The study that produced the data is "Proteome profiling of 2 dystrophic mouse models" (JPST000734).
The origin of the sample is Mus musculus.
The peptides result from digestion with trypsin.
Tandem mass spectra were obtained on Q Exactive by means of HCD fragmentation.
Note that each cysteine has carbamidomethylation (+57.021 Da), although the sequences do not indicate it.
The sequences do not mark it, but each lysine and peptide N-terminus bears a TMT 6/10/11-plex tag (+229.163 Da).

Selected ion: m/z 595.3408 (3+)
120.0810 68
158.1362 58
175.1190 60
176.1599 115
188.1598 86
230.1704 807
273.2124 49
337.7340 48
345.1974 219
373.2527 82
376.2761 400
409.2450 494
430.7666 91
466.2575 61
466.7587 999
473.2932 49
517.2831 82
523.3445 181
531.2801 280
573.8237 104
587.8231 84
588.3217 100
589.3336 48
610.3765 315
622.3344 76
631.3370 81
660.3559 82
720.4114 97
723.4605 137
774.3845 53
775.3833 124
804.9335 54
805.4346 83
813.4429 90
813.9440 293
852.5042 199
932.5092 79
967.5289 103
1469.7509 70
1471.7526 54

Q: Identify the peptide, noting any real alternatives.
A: DKDDELSFK
Posterior probability: 0.99

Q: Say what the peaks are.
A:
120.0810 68 immonium F
158.1362 58 unknown
175.1190 60 unknown
176.1599 115 unknown
188.1598 86 unknown
230.1704 807 tag ion
273.2124 49 unknown
337.7340 48 unknown
345.1974 219 b1
373.2527 82 unknown
376.2761 400 y1
409.2450 494 b3²⁺
430.7666 91 unknown
466.2575 61 unknown
466.7587 999 b4²⁺
473.2932 49 int(KD)
517.2831 82 unknown
523.3445 181 y2
531.2801 280 b5²⁺
573.8237 104 unknown
587.8231 84 b6²⁺
588.3217 100 int(KDD)
589.3336 48 precursor-H2O³⁺
610.3765 315 y3
622.3344 76 b7-H2O²⁺
631.3370 81 b7²⁺
660.3559 82 unknown
720.4114 97 y8²⁺
723.4605 137 y4
774.3845 53 unknown
775.3833 124 unknown
804.9335 54 unknown
805.4346 83 unknown
813.4429 90 unknown
813.9440 293 unknown
852.5042 199 y5
932.5092 79 b4
967.5289 103 y6
1469.7509 70 unknown
1471.7526 54 unknown

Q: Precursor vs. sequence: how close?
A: The expected m/z is 595.3397, making the error +1.9 ppm.

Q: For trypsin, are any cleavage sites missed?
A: Missed cleavages: 1; C-terminal to K2.

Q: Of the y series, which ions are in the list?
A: y1, y2, y3, y4, y5, y6 and y8.